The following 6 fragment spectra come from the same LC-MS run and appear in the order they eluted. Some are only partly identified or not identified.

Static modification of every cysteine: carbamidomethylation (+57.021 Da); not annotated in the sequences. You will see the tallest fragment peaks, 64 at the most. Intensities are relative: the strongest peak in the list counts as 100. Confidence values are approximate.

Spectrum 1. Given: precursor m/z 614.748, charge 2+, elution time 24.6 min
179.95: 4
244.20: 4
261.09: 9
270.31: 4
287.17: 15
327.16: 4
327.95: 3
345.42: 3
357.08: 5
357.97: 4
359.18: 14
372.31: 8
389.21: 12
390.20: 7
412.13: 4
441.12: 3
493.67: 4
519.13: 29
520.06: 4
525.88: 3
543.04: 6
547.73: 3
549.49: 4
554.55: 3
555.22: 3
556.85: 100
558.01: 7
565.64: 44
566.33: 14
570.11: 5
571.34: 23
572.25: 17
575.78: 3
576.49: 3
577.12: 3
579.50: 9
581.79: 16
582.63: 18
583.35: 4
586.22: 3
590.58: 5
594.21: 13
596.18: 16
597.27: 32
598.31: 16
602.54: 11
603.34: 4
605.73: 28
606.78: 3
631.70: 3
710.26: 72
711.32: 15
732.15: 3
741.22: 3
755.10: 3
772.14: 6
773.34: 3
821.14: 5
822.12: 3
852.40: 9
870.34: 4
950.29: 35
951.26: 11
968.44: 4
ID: LM(+15.99)EEPSS(+79.97)PSR - 0.75; alternatively LM(+15.99)EEPS(+79.97)SPSR - 0.15
The fragments leave the site open.
Source protein: Membrane-anchored junction protein (Majin, Q9D992); Residues: 146-155
Fragment annotation (top candidate):
359.18: y3
710.26: y6
968.44: y8
261.09: b2
519.13: b4
596.18: y5-NH3
741.22: y7-H3PO4
772.14: b7-H3PO4
852.40: b7-H2O
565.64: parent-H3PO4^2
605.73: parent-H2O^2
520.06: b4 isotope
711.32: y6 isotope
773.34: b7-H3PO4 isotope

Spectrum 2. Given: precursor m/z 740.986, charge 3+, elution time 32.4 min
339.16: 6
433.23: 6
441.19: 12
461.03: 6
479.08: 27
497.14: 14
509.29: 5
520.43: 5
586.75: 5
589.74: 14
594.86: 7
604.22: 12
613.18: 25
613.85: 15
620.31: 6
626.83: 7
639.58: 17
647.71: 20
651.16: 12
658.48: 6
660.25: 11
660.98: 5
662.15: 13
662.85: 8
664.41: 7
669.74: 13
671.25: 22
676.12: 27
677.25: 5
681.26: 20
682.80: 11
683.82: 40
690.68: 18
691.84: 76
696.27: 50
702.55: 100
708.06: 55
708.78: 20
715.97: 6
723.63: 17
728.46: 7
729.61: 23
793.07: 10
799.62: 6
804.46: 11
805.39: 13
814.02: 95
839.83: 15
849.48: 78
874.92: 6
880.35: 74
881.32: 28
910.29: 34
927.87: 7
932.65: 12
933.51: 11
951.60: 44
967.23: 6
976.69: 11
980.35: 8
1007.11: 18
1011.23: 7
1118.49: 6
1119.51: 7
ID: DGPSS(+79.97)APAT(+79.97)PTKAPYSPTTSK - 0.55; alternatively DGPS(+79.97)SAPAT(+79.97)PTKAPYSPTTSK - 0.40
The fragments leave the site open.
Source protein: Deubiquitinating protein VCPIP1 (Vcpip1, Q8CDG3); Residues: 752-772
Fragment annotation (top candidate):
620.31: y6
880.35: y8
951.60: y9
639.58: y12^2
729.61: y13^2
814.02: y15^2
849.48: y16^2
932.65: y17^2
976.69: y18^2
683.82: y19^3
702.55: y20^3
339.16: b4-H2O
497.14: b6-H3PO4
586.75: b12-H3PO4^2
626.83: b12-H2O^2
662.15: b13-H2O^2
671.25: b13^2 or b14-H3PO4^2
708.06: parent-H3PO4^3
881.32: y8 isotope

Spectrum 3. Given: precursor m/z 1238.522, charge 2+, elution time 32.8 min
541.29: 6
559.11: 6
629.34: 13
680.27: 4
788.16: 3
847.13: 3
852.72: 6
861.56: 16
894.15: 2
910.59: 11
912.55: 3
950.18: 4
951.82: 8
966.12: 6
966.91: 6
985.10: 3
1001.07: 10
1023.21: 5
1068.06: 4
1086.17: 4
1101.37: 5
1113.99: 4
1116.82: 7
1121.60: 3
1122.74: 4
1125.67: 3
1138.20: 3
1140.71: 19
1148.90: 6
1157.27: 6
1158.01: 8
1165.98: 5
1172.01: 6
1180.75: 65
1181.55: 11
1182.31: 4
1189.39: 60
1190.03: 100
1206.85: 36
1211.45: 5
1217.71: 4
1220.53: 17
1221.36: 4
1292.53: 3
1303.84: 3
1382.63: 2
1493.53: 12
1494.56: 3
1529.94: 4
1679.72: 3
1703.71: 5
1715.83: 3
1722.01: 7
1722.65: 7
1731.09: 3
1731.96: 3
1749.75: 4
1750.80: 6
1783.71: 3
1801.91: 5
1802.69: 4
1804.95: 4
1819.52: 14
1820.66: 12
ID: SM(+15.99)LQT(+79.97)PPDQNLSGSKS(+79.97)PCPQK - 0.70; alternatively SM(+15.99)LQT(+79.97)PPDQNLSGS(+79.97)KSPCPQK - 0.15; alternatively SM(+15.99)LQT(+79.97)PPDQNLS(+79.97)GSKSPCPQK - 0.05; alternatively S(+79.97)M(+15.99)LQTPPDQNLSGSKS(+79.97)PCPQK - 0.05
The fragments leave the site open.
Source protein: Serine/arginine repetitive matrix protein 2 (Srrm2, Q8BTI8); Residues: 969-989
Fragment annotation (top candidate):
629.34: y5
1382.63: y12
1722.65: y15
1819.52: y16
910.59: y16^2
1001.07: y17^2
966.12: b8
1493.53: y13-NH3
951.82: y17-H3PO4^2
559.11: b5-H3PO4
1749.75: b16-H3PO4
861.56: y16-H3PO4^2 or y15^2
1189.39: parent-H3PO4^2
1494.56: y13-NH3 isotope
1820.66: y16 isotope

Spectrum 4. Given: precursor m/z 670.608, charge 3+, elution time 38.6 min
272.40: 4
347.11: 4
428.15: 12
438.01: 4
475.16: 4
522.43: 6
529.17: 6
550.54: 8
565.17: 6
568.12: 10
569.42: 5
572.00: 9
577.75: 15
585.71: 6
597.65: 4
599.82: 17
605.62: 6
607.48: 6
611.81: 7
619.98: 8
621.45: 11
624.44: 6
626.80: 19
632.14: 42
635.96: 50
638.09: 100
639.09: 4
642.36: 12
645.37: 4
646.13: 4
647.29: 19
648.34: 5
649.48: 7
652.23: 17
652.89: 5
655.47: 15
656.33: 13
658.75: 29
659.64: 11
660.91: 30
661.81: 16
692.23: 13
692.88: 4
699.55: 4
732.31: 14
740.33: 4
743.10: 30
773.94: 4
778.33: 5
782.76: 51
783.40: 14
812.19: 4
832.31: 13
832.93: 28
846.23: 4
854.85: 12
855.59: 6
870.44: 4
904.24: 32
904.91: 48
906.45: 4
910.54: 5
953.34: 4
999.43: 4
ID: DSGSVTLGLDSDS(+79.97)EKS(+79.97)PR - 0.35; alternatively DSGSVT(+79.97)LGLDSDSEKS(+79.97)PR - 0.20; alternatively DSGSVTLGLDS(+79.97)DSEKS(+79.97)PR - 0.15
The fragments leave the site open.
Fragment annotation (top candidate):
647.29: y10^2
732.31: y12^2
782.76: y13^2
832.31: y14^2
904.24: y16^2
347.11: b4
855.59: y16-H3PO4^2
428.15: b5-H2O
529.17: b6-H2O
642.36: b7-H2O
638.09: parent-H3PO4^3

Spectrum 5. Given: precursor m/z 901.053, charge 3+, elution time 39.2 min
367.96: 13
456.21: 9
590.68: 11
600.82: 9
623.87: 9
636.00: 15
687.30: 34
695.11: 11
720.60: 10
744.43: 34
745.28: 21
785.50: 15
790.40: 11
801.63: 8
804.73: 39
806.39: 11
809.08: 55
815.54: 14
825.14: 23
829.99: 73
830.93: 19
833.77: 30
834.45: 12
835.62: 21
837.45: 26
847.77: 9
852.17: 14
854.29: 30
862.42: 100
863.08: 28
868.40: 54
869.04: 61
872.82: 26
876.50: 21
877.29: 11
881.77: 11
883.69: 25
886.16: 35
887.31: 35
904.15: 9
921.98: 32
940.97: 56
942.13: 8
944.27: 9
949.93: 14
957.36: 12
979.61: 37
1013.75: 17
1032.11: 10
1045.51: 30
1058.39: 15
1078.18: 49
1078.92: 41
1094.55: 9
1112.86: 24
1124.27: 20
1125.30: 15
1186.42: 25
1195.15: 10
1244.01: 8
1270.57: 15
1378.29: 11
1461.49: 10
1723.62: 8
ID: S(+79.97)QSASS(+79.97)IDVSTHAPSEAAAGPGSELGK - 0.30; alternatively S(+79.97)QSAS(+79.97)SIDVSTHAPSEAAAGPGSELGK - 0.25; alternatively SQS(+79.97)ASS(+79.97)IDVSTHAPSEAAAGPGSELGK - 0.15; alternatively S(+79.97)QS(+79.97)ASSIDVSTHAPSEAAAGPGSELGK - 0.10
The fragments leave the site open.
Fragment annotation (top candidate):
687.30: y7
744.43: y8
815.54: y9
886.16: y10
957.36: y11
1270.57: y14
636.00: y14^2
790.40: y17^2
833.77: y18^2
883.69: y19^2
940.97: y20^2
1124.27: y23^2
872.82: b16^2
944.27: b18^2
979.61: b19^2
1032.11: y22-H3PO4^2
868.40: parent-H3PO4^3
745.28: y8 isotope

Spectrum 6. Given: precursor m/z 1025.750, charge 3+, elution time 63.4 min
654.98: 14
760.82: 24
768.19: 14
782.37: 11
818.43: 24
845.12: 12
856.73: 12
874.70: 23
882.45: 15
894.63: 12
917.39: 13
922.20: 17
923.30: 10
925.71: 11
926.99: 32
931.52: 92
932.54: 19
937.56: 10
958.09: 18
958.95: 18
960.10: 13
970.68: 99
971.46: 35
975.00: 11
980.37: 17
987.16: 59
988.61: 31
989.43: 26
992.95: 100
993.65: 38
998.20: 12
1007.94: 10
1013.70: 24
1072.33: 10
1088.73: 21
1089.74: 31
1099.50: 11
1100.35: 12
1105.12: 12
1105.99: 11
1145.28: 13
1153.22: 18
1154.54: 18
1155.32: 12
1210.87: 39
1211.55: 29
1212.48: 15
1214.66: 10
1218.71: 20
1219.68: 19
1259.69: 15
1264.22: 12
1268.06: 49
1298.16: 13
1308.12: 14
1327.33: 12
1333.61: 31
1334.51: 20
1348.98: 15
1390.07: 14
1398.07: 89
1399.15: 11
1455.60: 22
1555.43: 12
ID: MLHS(+79.97)PSS(+79.97)PSEHGLDLLDTTELNMEDF - 0.50; alternatively MLHS(+79.97)PS(+79.97)SPSEHGLDLLDTTELNMEDF - 0.10; alternatively MLHSPS(+79.97)S(+79.97)PSEHGLDLLDTTELNMEDF - 0.10; alternatively MLHS(+79.97)PSSPS(+79.97)EHGLDLLDTTELNMEDF - 0.10
The fragments leave the site open.
Source protein: Cohesin subunit SA-3 (Stag3, O70576); Residues: 1215-1240
Fragment annotation (top candidate):
768.19: y6
1099.50: y9
1214.66: y10
1088.73: y19^2
1264.22: y22^2
760.82: b13^2
818.43: b14^2
874.70: b15^2
931.52: b16^2
1089.74: b19^2
1154.54: b20^2
1210.87: b21^2
1268.06: b22^2
1333.61: b23^2
1398.07: b24^2
1455.60: b25^2
970.68: b25^3
992.95: parent-H3PO4^3

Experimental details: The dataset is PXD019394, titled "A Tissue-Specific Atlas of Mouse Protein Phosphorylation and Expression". The sample derives from Mus musculus. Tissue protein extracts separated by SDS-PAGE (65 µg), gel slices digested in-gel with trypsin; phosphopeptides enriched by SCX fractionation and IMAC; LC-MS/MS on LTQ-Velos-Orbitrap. Recorded for this sample: run type: fraction series; material: testis; extract: phosphopeptides, SCX-IMAC enrichment; fraction: 4. Proteins were proteolysed with trypsin. Fragmentation type: CID. Expect fragment mass errors of up to 0.5 m/z.